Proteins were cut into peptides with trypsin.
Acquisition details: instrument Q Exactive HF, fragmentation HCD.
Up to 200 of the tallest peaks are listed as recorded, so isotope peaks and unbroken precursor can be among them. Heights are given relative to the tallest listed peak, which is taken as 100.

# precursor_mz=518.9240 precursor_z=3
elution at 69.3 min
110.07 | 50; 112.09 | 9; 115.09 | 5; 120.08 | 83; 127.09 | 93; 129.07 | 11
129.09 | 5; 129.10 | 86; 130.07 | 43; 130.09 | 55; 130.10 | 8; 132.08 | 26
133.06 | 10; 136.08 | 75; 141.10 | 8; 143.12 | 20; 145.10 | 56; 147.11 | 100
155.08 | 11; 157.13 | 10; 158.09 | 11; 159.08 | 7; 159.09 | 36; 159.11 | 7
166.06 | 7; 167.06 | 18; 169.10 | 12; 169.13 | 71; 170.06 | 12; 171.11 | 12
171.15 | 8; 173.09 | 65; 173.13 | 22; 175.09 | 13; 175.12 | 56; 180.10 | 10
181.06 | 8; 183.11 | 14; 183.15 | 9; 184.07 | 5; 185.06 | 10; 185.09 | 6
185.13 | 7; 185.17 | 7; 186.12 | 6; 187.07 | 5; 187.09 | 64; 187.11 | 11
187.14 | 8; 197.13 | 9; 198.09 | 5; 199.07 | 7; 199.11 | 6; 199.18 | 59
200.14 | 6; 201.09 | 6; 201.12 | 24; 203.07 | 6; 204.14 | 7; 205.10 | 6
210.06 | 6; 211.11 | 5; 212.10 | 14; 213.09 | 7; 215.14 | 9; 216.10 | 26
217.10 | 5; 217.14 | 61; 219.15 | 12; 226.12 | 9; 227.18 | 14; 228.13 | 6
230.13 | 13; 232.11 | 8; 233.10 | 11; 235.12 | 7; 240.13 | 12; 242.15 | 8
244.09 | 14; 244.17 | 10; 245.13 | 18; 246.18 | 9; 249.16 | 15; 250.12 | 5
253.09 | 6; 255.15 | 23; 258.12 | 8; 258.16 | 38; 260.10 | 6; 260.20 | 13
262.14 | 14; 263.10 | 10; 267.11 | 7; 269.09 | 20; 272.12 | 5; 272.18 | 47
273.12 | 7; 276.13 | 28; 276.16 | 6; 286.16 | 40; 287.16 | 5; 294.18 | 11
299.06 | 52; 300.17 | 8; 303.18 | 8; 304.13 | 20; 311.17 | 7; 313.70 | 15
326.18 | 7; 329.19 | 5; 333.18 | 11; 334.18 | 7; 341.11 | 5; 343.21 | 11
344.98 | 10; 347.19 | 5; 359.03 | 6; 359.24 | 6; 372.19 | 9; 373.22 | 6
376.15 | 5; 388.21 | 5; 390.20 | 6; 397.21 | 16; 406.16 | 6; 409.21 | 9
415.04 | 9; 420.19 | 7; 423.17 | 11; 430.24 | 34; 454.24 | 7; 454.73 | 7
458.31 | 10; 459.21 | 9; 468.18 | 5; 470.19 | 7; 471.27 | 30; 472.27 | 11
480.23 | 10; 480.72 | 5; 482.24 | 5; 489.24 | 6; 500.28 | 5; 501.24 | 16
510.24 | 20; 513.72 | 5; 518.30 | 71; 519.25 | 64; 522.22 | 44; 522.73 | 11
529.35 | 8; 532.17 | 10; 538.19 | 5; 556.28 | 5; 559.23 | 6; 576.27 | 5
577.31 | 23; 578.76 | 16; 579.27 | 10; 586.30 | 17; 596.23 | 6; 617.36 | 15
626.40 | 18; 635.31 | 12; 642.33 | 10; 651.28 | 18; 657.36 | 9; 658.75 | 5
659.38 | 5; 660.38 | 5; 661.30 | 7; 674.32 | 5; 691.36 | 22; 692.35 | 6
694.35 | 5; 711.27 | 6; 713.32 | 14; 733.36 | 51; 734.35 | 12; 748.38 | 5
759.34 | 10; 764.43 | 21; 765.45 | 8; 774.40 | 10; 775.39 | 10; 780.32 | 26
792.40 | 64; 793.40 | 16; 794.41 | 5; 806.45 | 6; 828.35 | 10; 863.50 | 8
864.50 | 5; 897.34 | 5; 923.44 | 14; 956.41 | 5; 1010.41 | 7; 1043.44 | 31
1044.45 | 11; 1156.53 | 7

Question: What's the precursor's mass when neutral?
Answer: 1553.750 Da, found by subtracting 1.00728 from the m/z and multiplying the difference by 3.

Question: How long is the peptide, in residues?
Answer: Residues: 13.

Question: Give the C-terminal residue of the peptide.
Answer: Lysine, i.e. K.

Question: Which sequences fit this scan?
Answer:
#1 VWIISQDHQDADK 99%

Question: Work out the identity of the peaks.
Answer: immonium H 110.07, y1-H2O 129.10, y1-NH3 130.09, y1 147.11, immonium W 159.09, a2 258.16, y2 262.14, b2 286.16, b2 isotope 287.16, y3 333.18, y9++ 522.22, y9++ isotope 522.73, y5-NH3 559.23, y10++ 578.76, y10++ isotope 579.27, y11++ 635.31, y6 713.32, y7 828.35, y8 956.41, y9 1043.44, y9 isotope 1044.45, y10 1156.53
Likely also present: LMTNFGTPR (2+, m/z 518.77): y1 175.12, b2 245.13, y3 373.22, y4 430.24, y5 577.31, y6 691.36, y7 792.40, y8 923.44